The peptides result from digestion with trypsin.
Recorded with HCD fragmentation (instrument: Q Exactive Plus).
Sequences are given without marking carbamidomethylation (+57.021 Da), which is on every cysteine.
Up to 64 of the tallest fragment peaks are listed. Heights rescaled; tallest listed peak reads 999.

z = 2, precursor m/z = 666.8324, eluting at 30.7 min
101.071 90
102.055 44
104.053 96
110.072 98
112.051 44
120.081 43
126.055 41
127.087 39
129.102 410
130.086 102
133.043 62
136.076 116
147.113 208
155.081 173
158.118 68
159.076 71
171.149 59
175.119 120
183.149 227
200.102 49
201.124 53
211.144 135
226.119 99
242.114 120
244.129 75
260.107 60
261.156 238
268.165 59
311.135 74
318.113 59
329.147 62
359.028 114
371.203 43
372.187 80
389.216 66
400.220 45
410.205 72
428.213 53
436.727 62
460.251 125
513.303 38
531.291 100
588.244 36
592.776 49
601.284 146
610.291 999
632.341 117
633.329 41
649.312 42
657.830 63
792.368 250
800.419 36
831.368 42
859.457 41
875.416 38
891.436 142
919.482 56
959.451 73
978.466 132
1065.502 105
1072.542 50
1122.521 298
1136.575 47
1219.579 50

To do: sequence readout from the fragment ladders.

In neutral form, the 2+ precursor at m/z 666.8324 has a mass of 1331.650 Da.

Start at 19.018 (water plus a proton) and follow the y series from the C-terminus:
y1 147.113: +128.095 = K
y2 261.156: +114.043 = N
y3 389.216: +128.060 = Q
y4 460.251: +71.035 = A
y5 531.291: +71.040 = A
y6 632.341: +101.050 = T
y7 792.368: +160.027 = C(+57.02)
y8 891.436: +99.068 = V
y9 978.466: +87.030 = S
y10 1065.502: +87.036 = S
y11 1122.521: +57.019 = G
y12 1219.579: +97.058 = P
What remains between the final y ion and the whole peptide (MH+)? 113.08 = L/I

b series, reading in from the N-terminus, initial value a proton (1.007):
b2 211.144: +210.137 = a gap that may be L/I + P (this step gives no order)
b3 268.165: +57.021 = G

Matched to LPGSSVCTAAQNK, 1331.650 Da calc. Caveat: nothing in these steps tells L from I.

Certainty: confident
Fragment annotation: 101.071 immonium Q; 127.087 internal-PG-CO; 129.102 y1-H2O; 130.086 y1-NH3; 133.043 immonium C(cam); 147.113 y1; 155.081 internal-PG; 183.149 a2; 200.102 internal-AQ; 211.144 b2; 242.114 internal-PGS; 244.129 y2-NH3; 260.107 internal-VC; 261.156 y2; 268.165 b3; 329.147 internal-PGSS; 371.203 y3-H2O; 372.187 y3-NH3; 389.216 y3; 428.213 internal-PGSSV; 460.251 y4; 531.291 y5; 588.244 internal-PGSSVC; 601.284 y12-H2O^2+; 610.291 y12^2+; 632.341 y6; 657.830 parent-H2O^2+; 792.368 y7; 891.436 y8; 978.466 y9; 1065.502 y10; 1122.521 y11; 1219.579 y12